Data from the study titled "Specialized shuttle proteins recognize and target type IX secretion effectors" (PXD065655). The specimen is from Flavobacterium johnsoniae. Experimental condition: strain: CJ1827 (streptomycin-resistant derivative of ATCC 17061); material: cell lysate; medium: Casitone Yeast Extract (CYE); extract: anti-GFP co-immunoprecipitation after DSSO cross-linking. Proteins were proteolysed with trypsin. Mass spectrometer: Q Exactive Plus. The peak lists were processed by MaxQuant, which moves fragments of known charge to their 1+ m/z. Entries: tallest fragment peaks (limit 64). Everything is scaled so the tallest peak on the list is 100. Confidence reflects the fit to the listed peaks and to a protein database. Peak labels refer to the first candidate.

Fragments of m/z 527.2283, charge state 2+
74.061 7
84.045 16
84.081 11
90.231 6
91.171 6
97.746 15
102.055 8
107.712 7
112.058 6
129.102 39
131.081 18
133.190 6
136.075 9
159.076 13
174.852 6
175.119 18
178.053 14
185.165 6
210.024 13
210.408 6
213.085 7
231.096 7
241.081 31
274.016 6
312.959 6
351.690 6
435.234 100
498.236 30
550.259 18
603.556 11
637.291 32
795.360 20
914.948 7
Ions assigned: immonium T (74.061), immonium E-H2O (84.045), a1 (102.055), internal GT-CO (131.081), immonium Y (136.075), internal GT (159.076), y1 (175.119), internal DP (213.085), a2 (231.096), b2-H2O (241.081), y3 (435.234), y4 (550.259), y5 (637.291), y7 (795.360)
Likeliest peptide: EEGTSDPYR
Confidence in the match: firm, 99%
Also possible: none found
Formula: C43H64N12O19; Mass error: +0.9 ppm; Explained intensity: 59%; Bond coverage: 5 of 8; From protein: T9SS type B sorting domain-containing protein (Fjoh_4934, A5FA40); Measured neutral mass: 1052.442 Da